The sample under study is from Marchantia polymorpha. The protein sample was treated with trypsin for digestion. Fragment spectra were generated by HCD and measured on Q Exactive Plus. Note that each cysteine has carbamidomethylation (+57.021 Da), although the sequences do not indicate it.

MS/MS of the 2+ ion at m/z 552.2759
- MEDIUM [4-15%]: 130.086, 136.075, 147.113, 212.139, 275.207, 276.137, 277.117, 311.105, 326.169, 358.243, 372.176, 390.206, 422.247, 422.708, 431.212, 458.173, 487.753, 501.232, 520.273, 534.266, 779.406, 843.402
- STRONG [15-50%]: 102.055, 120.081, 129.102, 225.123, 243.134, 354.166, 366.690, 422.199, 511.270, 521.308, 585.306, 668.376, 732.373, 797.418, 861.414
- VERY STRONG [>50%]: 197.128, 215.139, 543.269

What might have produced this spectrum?
* ELEFYM[Oxidation]KK [99%]

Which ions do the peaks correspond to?
a1 102.055
F immonium 120.081
y1-H2O 129.102
y1-NH3 130.086
Y immonium 136.075
y1 147.113
a2 215.139
b2-H2O 225.123
b2 243.134
y2 275.207
internal M[Oxidation]K 276.137
internal EF 277.117
internal YM[Oxidation] 311.105
b3-H2O 354.166
y3-CH4SO 358.243
y5++ 366.690
b3 372.176
y6++ 431.212
internal FYM[Oxidation] 458.173
y7++ 487.753
b4-H2O 501.232
p-CH4SO++ 520.273
y4-CH4SO 521.308
p-H2O++ 543.269
y4 585.306
y5-CH4SO 668.376
y5 732.373
y6-CH4SO 797.418
y6-H2O 843.402
y6 861.414

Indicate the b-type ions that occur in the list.
b2 and b3.

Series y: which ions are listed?
y1, y2, y4, y5, y6 and y7.